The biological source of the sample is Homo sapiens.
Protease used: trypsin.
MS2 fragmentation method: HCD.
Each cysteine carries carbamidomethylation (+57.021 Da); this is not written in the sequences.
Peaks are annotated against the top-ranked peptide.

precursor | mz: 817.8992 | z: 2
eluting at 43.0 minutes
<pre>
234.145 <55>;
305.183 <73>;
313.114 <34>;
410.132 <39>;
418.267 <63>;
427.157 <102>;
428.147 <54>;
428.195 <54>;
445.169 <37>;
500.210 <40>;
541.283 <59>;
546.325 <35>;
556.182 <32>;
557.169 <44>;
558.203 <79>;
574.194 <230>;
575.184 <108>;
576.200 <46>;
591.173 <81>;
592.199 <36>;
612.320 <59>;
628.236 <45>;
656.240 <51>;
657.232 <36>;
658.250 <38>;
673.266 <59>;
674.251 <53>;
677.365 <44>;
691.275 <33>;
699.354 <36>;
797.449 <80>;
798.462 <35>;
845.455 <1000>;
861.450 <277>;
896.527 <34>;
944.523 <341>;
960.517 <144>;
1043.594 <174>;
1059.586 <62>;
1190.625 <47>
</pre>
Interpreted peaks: 234.145 y(2), 305.183 y(3), 418.267 y(4), 546.325 y(5), 677.365 y(6), 845.455 y(8), 944.523 y(9), 1043.594 y(10), 1190.625 y(11), 445.169 b(4), 592.199 b(5), 691.275 b(6), 313.114 b(3)-H2O, 427.157 b(4)-H2O, 574.194 b(5)-H2O, 673.266 b(6)-H2O, 674.251 b(6)-NH3, 428.195 int. PAMQ, 541.283 int. PAMQL, 612.320 int. PAMQLA
Peptide: ESNNM(ox)VVPAMQLASK - confident
Chemical formula: C67H115N19O24S2 | Calculated monoisotopic mass: 1633.7804 Da | Error: +2.1 ppm | Intensity explained: 66% | Cleavages seen: 9 of 14 | Organism: Homo sapiens | Measured neutral mass: 1633.784 Da | Order not shown by the fragments: E1-N4, P8-A9, S14-K15